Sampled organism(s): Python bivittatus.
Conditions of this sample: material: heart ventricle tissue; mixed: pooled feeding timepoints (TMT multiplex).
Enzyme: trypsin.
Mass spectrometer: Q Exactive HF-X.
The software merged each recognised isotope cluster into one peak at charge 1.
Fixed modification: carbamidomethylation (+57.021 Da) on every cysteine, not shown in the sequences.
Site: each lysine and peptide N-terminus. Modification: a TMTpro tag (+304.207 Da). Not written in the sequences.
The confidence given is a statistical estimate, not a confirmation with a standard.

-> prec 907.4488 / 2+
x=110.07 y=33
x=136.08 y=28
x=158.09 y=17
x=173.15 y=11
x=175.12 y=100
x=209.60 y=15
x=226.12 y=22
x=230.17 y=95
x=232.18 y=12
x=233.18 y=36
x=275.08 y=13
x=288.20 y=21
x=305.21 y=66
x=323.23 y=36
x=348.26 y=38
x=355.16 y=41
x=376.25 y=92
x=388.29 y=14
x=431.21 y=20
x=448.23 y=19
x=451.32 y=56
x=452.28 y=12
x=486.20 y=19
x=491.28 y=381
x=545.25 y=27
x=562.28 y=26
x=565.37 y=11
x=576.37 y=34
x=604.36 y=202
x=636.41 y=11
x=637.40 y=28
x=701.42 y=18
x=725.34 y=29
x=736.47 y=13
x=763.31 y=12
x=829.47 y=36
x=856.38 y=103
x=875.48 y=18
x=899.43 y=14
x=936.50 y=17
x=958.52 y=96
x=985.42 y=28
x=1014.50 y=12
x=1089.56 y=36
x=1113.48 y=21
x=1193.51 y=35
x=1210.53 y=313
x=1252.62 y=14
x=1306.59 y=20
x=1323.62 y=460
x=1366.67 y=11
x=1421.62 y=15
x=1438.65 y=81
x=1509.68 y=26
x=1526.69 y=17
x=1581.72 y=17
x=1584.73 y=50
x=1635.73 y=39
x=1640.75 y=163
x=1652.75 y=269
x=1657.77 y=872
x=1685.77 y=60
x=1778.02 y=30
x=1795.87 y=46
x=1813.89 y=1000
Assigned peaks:
175.12	y_1
288.20	y_2
448.23	y_3
562.28	y_4
725.34	y_5
856.38	y_6
985.42	y_7
1113.48	y_8
1210.53	y_9
1323.62	y_10
1438.65	y_11
376.25	b_1
491.28	b_2
604.36	b_3
701.42	b_4
829.47	b_5
958.52	b_6
1089.56	b_7
1252.62	b_8
1366.67	b_9
1526.69	b_10
158.09	y_1-NH3
431.21	y_3-NH3
545.25	y_4-NH3
1193.51	y_9-NH3
1306.59	y_10-NH3
1421.62	y_11-NH3
348.26	a_1
576.37	a_3
1813.89	prec
226.12	internal-PQ
275.08	internal-NC
355.16	internal-PQE
486.20	internal-PQEM
763.31	internal-PQEMYN
136.08	Imm-Y
305.21	tag ion
Plausible peptides:
- ADLPQEMYNCLR (very high)
PTMs: only the fixed ones | Mass error: +0.4 ppm | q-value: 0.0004 | Precursor neutral mass: 1812.883 Da | Residues the ladder does not order: none